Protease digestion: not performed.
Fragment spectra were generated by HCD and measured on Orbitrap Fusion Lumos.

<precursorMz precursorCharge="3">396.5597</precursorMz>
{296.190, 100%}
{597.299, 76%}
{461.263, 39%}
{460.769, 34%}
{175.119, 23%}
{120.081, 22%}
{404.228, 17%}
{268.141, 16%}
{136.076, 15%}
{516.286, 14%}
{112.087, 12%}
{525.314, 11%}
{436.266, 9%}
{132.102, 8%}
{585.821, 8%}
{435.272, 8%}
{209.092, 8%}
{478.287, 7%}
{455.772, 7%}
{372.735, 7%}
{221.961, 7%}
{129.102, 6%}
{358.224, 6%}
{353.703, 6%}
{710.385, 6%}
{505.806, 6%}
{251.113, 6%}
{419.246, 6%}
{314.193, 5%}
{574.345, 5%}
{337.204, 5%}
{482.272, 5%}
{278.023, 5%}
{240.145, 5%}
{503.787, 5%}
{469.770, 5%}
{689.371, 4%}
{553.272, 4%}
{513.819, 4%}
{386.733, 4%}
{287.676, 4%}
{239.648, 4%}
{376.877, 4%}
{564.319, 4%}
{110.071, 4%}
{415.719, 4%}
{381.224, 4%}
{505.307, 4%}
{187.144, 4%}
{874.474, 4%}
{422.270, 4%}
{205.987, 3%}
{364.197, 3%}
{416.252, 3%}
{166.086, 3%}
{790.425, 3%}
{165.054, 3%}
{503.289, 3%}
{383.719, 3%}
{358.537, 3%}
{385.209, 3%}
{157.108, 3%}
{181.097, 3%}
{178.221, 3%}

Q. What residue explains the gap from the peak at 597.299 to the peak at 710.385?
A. The observed gap, 113.086, agrees with the residue mass of leucine or isoleucine (L/I), 113.084.

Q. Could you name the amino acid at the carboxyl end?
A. R, arginine.

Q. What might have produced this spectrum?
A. (-17.03)-QRLTDIFRR
Est. probability: 0.99

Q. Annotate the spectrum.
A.
mz,ion
112.087,imm R-NH3
120.081,imm F
157.108,y1-H2O+
175.119,y1+
239.648,y3++
240.145,a2+
251.113,b2-NH3+
268.141,b2+
287.676,y4-NH3++
296.190,y4++
314.193,y2-NH3+
353.703,y5++
364.197,b3-NH3+
381.224,b3+
404.228,y6++
460.769,y7++
461.263,y3-NH3+
478.287,y3+
482.272,b4+
574.345,y4-NH3+
597.299,b5+
689.371,y5-NH3+
710.385,b6+
790.425,y6-NH3+

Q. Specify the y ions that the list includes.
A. y1, y3, y4, y5, y6 and y7.

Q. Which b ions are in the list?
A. b2, b3, b4, b5 and b6.